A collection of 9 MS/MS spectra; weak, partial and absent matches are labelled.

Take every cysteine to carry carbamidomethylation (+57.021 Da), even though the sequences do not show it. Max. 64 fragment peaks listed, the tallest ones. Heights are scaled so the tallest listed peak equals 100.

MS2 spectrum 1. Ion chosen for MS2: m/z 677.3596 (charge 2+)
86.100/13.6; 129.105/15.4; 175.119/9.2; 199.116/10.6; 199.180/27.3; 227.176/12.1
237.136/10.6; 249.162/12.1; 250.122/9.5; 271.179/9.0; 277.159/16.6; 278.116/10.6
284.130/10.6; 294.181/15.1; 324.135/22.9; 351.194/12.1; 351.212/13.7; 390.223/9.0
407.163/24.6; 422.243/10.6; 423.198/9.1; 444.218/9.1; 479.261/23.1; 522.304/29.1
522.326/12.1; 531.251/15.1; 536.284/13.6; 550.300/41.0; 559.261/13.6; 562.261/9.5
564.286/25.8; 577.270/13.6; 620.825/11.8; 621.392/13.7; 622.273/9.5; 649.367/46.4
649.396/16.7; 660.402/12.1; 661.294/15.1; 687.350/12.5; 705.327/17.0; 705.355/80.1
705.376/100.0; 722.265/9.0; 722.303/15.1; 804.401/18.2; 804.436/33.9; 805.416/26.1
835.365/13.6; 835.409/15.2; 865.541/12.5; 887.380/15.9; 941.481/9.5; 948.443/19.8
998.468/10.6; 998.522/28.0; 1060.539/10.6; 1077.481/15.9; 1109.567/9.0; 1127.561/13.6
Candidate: LLEGHVPEGAGFK (0.99)
Precursor mass error: -3.1 ppm
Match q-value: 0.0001
Taxon: Homo sapiens
Ion assignments: 705.355 = y7; 649.367 = b6; 550.300 = b5; 804.436 = y8; 522.304 = a5; 998.522 = y10; 199.180 = a2; 564.286 = y11^2; 479.261 = y5; 277.159 = y2-NH3; 294.181 = y2; 1127.561 = y11; 687.350 = y7-H2O; 227.176 = b2; 620.825 = y12^2; 1060.539 = b11; 422.243 = y4; 941.481 = y9; 423.198 = int EGHV

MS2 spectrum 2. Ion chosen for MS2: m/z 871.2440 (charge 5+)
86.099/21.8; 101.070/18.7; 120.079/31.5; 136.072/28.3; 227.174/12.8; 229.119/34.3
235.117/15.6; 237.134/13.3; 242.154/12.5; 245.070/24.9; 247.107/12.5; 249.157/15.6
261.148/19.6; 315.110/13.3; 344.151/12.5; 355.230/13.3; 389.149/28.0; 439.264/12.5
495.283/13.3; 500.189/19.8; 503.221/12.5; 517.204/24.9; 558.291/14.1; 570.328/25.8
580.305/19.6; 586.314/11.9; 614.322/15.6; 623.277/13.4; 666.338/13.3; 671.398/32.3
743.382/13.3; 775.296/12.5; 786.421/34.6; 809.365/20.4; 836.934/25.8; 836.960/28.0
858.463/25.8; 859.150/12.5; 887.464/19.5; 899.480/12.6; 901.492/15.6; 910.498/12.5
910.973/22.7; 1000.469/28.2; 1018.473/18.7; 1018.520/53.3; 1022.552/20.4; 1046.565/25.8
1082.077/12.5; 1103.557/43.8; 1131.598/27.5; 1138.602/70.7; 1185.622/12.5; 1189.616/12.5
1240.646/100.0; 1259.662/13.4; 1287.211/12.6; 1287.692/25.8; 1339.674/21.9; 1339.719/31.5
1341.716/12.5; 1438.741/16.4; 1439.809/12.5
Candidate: LLQQMEQFIQYLDEPTVNTQIFPHVVHGFLDTNPAIR (0.90)
Precursor mass error: -6.0 ppm
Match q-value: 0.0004
Taxon: Homo sapiens
Ion assignments: 1240.646 = y11; 1138.602 = y20^2; 1018.520 = b8; 786.421 = y7; 229.119 = int LD; 120.079 = F immonium; 1339.719 = y12; 389.149 = int QME; 836.960 = y15^2; 1131.598 = b9; 570.328 = y5; 858.463 = y23^3; 1046.565 = y9; 86.099 = L/I immonium; 1022.552 = y18-NH3^2; 101.070 = Q immonium; 614.322 = b5; 901.492 = y16-H2O^2; 1259.662 = b10; 237.134 = int HV; 355.230 = b3; 743.382 = b6; 227.174 = b2; 899.480 = y8; 439.264 = y4-NH3; 910.498 = y16^2; 1189.616 = b30^3

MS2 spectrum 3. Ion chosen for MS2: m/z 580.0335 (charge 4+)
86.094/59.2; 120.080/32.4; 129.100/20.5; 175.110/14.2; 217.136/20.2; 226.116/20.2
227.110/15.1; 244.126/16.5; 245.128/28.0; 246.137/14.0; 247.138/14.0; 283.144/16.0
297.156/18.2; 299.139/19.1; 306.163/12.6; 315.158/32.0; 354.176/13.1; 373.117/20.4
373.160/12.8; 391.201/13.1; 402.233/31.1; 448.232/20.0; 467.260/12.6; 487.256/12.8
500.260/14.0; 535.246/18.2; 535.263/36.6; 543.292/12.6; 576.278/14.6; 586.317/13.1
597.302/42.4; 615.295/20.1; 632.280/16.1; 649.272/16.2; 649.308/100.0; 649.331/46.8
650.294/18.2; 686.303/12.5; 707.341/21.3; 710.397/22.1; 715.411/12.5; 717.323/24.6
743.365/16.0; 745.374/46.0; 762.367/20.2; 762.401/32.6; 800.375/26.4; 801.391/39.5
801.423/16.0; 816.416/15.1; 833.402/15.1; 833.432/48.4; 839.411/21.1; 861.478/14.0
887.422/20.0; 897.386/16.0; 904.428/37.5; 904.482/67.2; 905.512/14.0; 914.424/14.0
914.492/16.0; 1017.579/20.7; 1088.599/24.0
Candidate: DKAPGQLECETAIAALNSCLR (0.99)
Precursor mass error: -6.6 ppm
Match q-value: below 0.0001
Taxon: Homo sapiens
Ion assignments: 649.308 = y5; 904.482 = y8; 86.094 = L/I immonium; 833.432 = y7; 745.374 = y6-NH3; 597.302 = b6; 535.263 = y4; 762.401 = y6; 1088.599 = y10; 710.397 = b7; 707.341 = b13^2; 839.411 = b8; 226.116 = b2-H2O; 448.232 = y3; 297.156 = b3-H2O; 244.126 = b2; 632.280 = y5-NH3; 816.416 = y7-NH3; 354.176 = int APGQ; 586.317 = y11-H2O^2

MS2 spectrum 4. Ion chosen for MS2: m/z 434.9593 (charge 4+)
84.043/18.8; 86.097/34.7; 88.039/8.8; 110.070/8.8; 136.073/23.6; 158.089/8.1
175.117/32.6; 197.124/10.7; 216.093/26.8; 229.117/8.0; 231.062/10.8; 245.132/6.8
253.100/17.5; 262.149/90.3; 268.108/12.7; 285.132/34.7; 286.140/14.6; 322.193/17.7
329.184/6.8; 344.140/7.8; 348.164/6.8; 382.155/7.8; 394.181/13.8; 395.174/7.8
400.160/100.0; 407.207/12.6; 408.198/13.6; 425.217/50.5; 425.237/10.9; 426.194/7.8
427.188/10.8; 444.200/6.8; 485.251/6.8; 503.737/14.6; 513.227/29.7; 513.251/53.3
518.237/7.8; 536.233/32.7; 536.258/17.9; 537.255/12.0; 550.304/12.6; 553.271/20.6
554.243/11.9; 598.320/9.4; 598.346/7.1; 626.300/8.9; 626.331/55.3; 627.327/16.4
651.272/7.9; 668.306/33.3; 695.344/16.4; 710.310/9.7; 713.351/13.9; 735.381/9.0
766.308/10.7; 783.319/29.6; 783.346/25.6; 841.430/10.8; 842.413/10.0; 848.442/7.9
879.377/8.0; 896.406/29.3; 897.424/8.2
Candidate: FHDLLSQLDDQYSR (0.99)
Precursor mass error: -4.9 ppm
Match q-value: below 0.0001
Taxon: Homo sapiens
Ion assignments: 400.160 = b3; 262.149 = y2; 626.331 = b5; 513.251 = b4; 425.217 = y3; 86.097 = L/I immonium; 285.132 = b2; 668.306 = y5; 175.117 = y1; 783.319 = y6; 896.406 = y7; 136.073 = Y immonium; 553.271 = y4; 84.043 = Q-NH3 immonium; 695.344 = b6-H2O; 503.737 = y8-H2O^2; 713.351 = b6; 407.207 = y3-H2O; 231.062 = int DD; 841.430 = b7; 766.308 = y6-NH3; 88.039 = D immonium; 110.070 = H immonium; 229.117 = int DL; 879.377 = y7-NH3; 651.272 = y5-NH3; 382.155 = b3-H2O; 485.251 = a4

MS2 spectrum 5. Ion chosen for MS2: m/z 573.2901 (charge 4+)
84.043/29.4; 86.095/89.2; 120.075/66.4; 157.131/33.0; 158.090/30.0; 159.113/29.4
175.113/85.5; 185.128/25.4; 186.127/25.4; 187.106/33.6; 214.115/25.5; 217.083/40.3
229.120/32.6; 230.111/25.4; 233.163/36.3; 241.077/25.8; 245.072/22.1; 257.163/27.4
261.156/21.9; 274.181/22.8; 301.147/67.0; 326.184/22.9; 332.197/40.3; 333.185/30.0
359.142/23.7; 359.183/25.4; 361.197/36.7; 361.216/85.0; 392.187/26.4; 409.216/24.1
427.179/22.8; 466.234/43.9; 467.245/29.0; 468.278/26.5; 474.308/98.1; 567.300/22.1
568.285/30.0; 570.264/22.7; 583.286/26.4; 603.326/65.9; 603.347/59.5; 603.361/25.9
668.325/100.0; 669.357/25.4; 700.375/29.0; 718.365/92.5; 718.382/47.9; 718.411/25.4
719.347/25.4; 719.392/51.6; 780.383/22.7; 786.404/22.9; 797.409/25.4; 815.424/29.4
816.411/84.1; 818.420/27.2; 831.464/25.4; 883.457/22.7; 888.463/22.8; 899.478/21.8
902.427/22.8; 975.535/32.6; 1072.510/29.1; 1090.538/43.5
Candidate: SVNVSLTQEELDSGLDELSVR (0.90)
Precursor mass error: -1.0 ppm
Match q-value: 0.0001
Taxon: Homo sapiens
Ion assignments: 474.308 = y4; 718.365 = y6; 86.095 = L/I immonium; 361.216 = y3; 301.147 = b3; 603.347 = y5; 1090.538 = y10; 187.106 = b2; 158.090 = y1-NH3; 84.043 = E-H2O immonium; 159.113 = a2; 1072.510 = y10-H2O; 700.375 = y6-H2O; 257.163 = y2-NH3; 831.464 = y7; 888.463 = y8; 902.427 = y16^2; 274.181 = y2

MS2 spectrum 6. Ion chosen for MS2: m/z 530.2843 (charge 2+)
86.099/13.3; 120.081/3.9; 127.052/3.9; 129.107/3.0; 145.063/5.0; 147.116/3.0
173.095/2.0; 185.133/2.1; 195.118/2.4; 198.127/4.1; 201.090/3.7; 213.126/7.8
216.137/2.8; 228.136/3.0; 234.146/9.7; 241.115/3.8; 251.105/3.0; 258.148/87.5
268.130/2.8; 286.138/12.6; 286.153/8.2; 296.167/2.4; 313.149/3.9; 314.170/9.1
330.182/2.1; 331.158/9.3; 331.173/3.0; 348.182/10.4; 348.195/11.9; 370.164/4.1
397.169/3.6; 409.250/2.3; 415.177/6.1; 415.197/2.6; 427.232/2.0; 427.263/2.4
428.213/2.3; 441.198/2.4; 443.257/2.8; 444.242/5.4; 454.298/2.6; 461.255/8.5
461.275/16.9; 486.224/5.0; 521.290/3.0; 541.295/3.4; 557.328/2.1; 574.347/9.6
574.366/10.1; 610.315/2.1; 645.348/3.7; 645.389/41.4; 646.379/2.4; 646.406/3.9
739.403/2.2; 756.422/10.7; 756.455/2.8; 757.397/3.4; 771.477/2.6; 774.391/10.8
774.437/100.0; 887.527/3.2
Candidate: DGLEEKQLK (0.75)
Ion assignments: 774.437 = y6; 258.148 = a3; 645.389 = y5; 86.099 = L/I immonium; 286.138 = b3; 756.422 = y6-H2O; 415.177 = b4; 145.063 = a2; 397.169 = b4-H2O; 757.397 = y6-NH3; 887.527 = y7; 147.116 = y1; 521.290 = p-H2O^2; 268.130 = b3-H2O

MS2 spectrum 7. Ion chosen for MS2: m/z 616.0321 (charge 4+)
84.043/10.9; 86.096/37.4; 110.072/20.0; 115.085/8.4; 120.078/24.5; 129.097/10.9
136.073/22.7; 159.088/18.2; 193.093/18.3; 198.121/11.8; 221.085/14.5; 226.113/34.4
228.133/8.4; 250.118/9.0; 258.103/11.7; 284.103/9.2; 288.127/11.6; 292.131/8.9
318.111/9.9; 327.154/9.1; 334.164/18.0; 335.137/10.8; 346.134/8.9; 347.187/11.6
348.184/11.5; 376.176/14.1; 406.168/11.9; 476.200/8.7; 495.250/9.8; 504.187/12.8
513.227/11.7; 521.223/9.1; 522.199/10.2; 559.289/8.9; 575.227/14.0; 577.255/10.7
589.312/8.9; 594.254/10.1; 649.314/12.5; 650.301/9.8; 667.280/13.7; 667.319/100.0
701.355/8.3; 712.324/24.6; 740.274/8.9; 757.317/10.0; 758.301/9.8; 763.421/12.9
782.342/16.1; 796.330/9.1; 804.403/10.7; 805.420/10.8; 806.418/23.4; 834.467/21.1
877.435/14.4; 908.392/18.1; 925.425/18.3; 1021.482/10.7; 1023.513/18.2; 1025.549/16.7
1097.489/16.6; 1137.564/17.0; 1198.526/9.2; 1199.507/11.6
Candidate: GYIWNYGAIPQTWEDPGHNDK (0.90)
Precursor mass error: -5.8 ppm
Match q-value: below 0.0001
Taxon: Homo sapiens
Ion assignments: 667.319 = y6; 86.096 = L/I immonium; 712.324 = y12^2; 136.073 = Y immonium; 110.072 = H immonium; 193.093 = a2; 925.425 = b8; 908.392 = b8-NH3; 334.164 = y6^2; 1097.489 = y9; 782.342 = y7; 376.176 = y3; 649.314 = y6-H2O; 335.137 = int NYG; 1021.482 = b9-NH3; 757.317 = int PQTWED; 650.301 = y6-NH3; 1198.526 = y10; 292.131 = int YGA

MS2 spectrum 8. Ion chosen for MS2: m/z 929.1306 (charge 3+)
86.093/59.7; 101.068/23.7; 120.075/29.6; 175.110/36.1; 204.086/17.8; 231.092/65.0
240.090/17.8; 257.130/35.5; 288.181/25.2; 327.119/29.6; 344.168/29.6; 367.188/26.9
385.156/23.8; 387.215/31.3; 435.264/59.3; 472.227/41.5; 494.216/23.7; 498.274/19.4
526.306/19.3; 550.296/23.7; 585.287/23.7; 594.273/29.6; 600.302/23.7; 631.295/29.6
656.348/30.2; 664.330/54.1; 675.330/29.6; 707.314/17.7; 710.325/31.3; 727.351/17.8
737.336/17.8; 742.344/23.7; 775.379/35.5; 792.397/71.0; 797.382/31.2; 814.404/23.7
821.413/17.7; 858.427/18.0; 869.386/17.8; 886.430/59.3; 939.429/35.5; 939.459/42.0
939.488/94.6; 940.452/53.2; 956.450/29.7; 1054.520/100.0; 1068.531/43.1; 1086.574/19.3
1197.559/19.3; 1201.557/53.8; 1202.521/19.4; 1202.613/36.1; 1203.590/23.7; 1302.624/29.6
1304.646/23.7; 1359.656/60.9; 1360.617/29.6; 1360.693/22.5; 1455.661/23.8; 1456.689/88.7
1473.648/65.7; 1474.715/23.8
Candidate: TEIQQQSALSLLNGTFDFQNDFLR (0.90)
Precursor mass error: -0.7 ppm
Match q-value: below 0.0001
Taxon: Homo sapiens
Ion assignments: 792.397 = y6; 1473.648 = y12; 231.092 = b2; 1359.656 = y11; 435.264 = y3; 886.430 = b8; 664.330 = y5; 1201.557 = y9; 1068.531 = b10-H2O; 939.459 = y7; 775.379 = y6-NH3; 797.382 = b7-H2O; 1302.624 = y10; 1455.661 = y12-H2O; 550.296 = y4; 600.302 = b5; 858.427 = a8; 737.336 = y12^2; 869.386 = b8-NH3

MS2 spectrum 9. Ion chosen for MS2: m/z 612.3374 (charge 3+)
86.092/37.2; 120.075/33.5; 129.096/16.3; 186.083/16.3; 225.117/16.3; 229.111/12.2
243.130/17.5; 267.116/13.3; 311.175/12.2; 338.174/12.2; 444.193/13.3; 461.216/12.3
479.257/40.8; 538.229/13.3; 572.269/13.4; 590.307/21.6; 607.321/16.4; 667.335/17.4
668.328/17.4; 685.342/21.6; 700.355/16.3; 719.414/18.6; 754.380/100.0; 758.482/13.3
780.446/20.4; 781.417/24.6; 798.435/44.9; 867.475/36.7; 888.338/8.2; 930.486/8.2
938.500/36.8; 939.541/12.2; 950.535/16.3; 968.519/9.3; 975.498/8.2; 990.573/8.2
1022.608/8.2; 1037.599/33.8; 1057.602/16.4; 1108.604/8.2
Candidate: QLNESIIVALFQGQFK (0.99)
Precursor mass error: -4.6 ppm
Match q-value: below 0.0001
Taxon: Homo sapiens
Ion assignments: 754.380 = y6; 798.435 = b7; 479.257 = y4; 938.500 = y8; 867.475 = y7; 781.417 = b7-NH3; 685.342 = b6; 667.335 = b6-H2O; 668.328 = b6-NH3; 607.321 = y5; 950.535 = b9-H2O; 572.269 = b5

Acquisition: Sample organism: Homo sapiens. Deep one-shot shotgun proteome profiling of an adult human dermal fibroblast cell line using a two-meter monolithic silica C18 capillary column without prefractionation. Triplicate measurements were merged to build a customised protein database for a project on iPS cells. Proteins were digested with trypsin. The spectra were recorded on TripleTOF 5600.